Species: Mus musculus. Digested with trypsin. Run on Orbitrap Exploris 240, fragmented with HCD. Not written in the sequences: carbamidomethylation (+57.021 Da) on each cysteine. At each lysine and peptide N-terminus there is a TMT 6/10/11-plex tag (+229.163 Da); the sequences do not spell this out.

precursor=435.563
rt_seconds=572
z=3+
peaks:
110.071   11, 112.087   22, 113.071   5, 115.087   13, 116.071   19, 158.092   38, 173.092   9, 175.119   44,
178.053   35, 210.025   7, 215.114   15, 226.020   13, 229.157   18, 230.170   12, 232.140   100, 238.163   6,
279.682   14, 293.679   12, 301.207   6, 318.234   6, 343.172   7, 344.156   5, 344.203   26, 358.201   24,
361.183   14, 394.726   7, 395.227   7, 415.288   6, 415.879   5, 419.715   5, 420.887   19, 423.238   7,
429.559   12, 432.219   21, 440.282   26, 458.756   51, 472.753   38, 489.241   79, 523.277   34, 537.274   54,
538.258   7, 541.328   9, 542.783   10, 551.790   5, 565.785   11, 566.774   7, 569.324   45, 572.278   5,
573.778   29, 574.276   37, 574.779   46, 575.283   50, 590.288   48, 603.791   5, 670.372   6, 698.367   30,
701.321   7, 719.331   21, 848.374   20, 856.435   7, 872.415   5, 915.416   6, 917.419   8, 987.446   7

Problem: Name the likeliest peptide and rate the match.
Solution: AREETGAEGR
Match confidence: 0.99

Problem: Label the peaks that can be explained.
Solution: 232.140 y2+; 489.241 y5+; 537.274 b8++; 590.288 y6+; 569.324 b3-NH3+; 175.119 y1+; 158.092 y1-NH3+; 472.753 b7++; 698.367 b4-NH3+; 440.282 b2-NH3+; 358.201 b4++; 112.087 Imm-R-NH3; 432.219 y4+; 719.331 y7+; 848.374 y8+; 229.157 b2++; 215.114 y2-NH3+; 361.183 y3+; 293.679 b3++; 429.559 parent-H2O+++; 230.170 intact tag; 565.785 b9++; 987.446 y9-NH3+; 343.172 y3-H2O+; 856.435 b6-NH3+; 701.321 y7-H2O+; 301.207 b1+; 572.278 y6-H2O+; 344.156 y3-NH3+

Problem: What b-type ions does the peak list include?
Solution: b1, b2, b3, b4, b7, b8 and b9.

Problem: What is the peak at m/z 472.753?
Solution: The peak at m/z 472.753 is assigned to b7++, which represents the first 7 residues (AREETGA), charge 2+.